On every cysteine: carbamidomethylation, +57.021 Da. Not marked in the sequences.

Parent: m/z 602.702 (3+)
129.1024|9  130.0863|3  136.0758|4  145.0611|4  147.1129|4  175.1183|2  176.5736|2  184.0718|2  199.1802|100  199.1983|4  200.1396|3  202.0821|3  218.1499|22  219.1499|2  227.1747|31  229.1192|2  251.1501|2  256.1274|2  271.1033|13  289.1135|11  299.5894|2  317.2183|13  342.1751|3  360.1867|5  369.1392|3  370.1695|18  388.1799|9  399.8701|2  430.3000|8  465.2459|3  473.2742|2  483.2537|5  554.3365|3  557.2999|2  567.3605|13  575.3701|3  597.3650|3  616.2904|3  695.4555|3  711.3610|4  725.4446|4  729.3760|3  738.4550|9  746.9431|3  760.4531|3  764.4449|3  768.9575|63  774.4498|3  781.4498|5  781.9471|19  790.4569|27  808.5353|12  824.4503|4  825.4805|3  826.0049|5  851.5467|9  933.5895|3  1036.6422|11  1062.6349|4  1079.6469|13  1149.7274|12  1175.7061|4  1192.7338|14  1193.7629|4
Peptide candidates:
1) [+43.0058]-LLSGGSVLDIIKHIVAK: firm
Elemental formula: C82H144N22O23; Calculated mass: 1805.0775 Da; Intensity explained: 35%; Source protein: Serine/threonine-protein kinase OSR1 (OXSR1, O95747); Precursor neutral mass: 1805.084 Da
Fragment assignments: a1 129.1024 | y1-NH3 130.0863 | y1 147.1129 | int(SGG-H2O) 184.0718 | y2-H2O 200.1396 | int(SGG) 202.0821 | y2 218.1499 | int(SGGS) 289.1135 | y3 317.2183 | y4 430.3000 | y5 567.3605 | y10 2+ 575.3701 | y6 695.4555 | y14 2+ 725.4446 | y15-NH3 2+ 760.4531 | y15 2+ 768.9575 | y7 808.5353 | y9 1036.6422 | y10 1149.7274

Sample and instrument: Source organism: Homo sapiens. Experimental condition: strain: LoVo. The digesting enzyme was trypsin. These are HCD spectra.